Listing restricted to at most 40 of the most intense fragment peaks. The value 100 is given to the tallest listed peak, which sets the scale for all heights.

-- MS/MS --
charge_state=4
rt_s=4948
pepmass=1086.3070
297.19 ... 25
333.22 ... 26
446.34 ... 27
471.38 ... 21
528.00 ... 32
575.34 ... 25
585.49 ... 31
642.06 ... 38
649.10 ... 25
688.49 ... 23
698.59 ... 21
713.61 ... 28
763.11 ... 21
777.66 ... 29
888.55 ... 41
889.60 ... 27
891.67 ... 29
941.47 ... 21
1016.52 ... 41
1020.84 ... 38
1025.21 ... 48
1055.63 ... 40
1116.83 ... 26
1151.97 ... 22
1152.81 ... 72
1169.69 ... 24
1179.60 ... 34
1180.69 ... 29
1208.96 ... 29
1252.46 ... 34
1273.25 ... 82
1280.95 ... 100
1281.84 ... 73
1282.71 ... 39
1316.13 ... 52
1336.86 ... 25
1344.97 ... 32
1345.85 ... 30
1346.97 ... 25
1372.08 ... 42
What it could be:
  LDPAQSASRENLLEEQGSIALRQGQIDNQYQSLLELGEK as its M+1 isotope 0.45
  LDPAQSASRENLLEEQGSIALRQGQIDDQYQSLLELGEK 0.40
More than one peptide fits the precursor and some of the fragments.
Fragment assignments for the first candidate: 333.22 is y3, 446.34 is y4, 575.34 is y5, 585.49 is b11^2, 642.06 is b12^2, 688.49 is y6, 698.59 is b13^2, 763.11 is b14^2, 888.55 is y8, 889.60 is y8 M+1, 891.67 is b16^2, 1016.52 is y9, 1020.84 is y27^3, 1055.63 is b20^2 or b10, 1116.83 is y19^2, 1151.97 is b31^3 or y20^2, 1169.69 is b11, 1179.60 is y10, 1180.69 is y10 M+1, 1208.96 is y21^2, 1252.46 is y22^2, 1273.25 is y34^3, 1280.95 is y23^2, 1316.13 is y35^3, 1344.97 is y24^2, 1372.08 is y37^3

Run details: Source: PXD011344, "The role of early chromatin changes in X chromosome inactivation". The specimen is from Mus musculus. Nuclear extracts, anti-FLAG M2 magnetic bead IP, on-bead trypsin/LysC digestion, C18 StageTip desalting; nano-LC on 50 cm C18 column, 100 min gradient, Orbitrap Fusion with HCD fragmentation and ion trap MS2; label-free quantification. Recorded for this sample: strain: TX1072 female embryonic stem cell line or derived clone; material: embryonic stem cell nuclear extract; extract: anti-FLAG immunoprecipitation, on-bead digest. The digestion used trypsin. Setup: Orbitrap Fusion, HCD. Fragment tolerance: 0.5 m/z.